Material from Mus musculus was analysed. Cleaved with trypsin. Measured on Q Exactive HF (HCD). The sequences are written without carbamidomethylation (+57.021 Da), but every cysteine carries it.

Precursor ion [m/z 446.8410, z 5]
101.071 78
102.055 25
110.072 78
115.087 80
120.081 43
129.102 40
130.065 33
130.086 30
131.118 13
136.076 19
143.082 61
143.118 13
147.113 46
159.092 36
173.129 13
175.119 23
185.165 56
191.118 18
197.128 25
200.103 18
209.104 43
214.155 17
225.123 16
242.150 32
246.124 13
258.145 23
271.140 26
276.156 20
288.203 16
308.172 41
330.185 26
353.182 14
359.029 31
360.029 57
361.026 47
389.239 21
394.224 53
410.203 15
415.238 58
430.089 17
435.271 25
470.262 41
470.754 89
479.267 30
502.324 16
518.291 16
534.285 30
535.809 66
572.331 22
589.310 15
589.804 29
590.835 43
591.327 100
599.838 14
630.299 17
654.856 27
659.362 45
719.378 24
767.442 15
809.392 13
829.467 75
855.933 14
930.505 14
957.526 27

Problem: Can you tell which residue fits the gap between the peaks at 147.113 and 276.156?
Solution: Difference 129.043, in line with glutamate (E) (residue mass 129.043).

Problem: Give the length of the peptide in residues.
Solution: The peptide is 18 residues long.

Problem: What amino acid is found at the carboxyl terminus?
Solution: The residue is lysine (K).

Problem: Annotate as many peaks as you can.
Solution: imm Q (101.071); imm E (102.055); imm H (110.072); y1-H2O (129.102); y1-NH3 (130.086); imm Y (136.076); y1 (147.113); imm W (159.092); a2 (185.165); y2-H2O (258.145); y2 (276.156); VAH internal (308.172); y3 (389.239); y4 (502.324); y8++ (534.285); y9-H2O++ (589.310); y9-NH3++ (589.804); y10++ (654.856); y11++ (719.378); y6 (767.442); y13++ (855.933); y7 (930.505)

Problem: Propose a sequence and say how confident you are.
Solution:
  LVAHVSWELQHYHQLLEK - 0.99
Probably co-isolated: AAQLQGLSHFLR, charge 3, m/z 447.59; its peaks: b2 (143.082); y1 (175.119); b3 (271.140); y2 (288.203); y3 (435.271); y4 (572.331); y5 (659.362); y7 (829.467); y8 (957.526)